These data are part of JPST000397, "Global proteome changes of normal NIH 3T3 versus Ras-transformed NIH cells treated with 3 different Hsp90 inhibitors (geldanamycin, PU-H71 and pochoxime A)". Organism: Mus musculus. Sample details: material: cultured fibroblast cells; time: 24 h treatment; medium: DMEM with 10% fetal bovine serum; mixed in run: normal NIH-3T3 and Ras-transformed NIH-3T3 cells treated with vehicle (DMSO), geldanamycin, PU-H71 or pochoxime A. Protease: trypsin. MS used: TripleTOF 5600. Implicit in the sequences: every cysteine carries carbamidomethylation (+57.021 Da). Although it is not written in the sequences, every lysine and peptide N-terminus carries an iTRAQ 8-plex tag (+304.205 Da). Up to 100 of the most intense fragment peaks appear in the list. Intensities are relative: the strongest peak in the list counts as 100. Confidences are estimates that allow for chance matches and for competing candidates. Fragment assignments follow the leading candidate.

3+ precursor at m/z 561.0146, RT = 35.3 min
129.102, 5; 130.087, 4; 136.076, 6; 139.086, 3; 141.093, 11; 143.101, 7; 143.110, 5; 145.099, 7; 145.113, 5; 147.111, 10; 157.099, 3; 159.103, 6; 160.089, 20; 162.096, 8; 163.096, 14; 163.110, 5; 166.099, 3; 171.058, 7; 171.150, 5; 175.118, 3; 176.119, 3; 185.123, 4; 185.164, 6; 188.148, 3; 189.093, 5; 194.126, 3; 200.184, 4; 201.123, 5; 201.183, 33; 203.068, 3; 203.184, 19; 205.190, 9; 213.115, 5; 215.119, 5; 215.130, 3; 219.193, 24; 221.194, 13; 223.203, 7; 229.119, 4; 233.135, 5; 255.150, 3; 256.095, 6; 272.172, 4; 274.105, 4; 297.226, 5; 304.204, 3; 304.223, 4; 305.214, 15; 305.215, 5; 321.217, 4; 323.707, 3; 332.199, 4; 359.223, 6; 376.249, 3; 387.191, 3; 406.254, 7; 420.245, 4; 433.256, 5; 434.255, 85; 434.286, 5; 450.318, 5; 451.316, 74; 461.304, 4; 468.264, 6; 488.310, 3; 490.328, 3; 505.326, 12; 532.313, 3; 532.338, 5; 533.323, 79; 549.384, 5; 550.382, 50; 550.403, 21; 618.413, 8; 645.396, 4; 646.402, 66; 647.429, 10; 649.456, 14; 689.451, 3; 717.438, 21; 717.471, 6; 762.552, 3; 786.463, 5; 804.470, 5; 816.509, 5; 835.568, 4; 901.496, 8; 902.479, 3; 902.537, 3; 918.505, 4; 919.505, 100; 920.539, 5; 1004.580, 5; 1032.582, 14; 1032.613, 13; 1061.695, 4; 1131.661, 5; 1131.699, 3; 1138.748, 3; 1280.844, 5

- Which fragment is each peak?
  201.123 int. DL-CO, 203.068 int. SD, 229.119 int. DL, 274.105 int. ASD, 305.214 whole tag, 406.254 a(1)+, 434.255 b(1)+, 434.286 y(1)-NH3+, 451.316 y(1)+, 505.326 a(2)+, 533.323 b(2)+, 550.382 y(2)+, 618.413 a(3)+, 646.402 b(3)+, 649.456 y(3)+, 689.451 a(4)+, 717.438 b(4)+, 762.552 y(4)+, 786.463 b(5)-H2O+, 804.470 b(5)+, 901.496 b(6)-H2O+, 919.505 b(6)+, 1032.582 b(7)+, 1131.661 b(8)+, 1131.699 y(8)-NH3+

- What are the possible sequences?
  EVLASDLVVK, probability 99%

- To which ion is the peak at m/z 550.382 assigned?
  m/z: 550.382 | Ion: y(2)+ | Description: the last 2 residues (VK), charge 1+

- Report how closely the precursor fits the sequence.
  A theoretical m/z of 561.0167 puts the error at -3.8 ppm.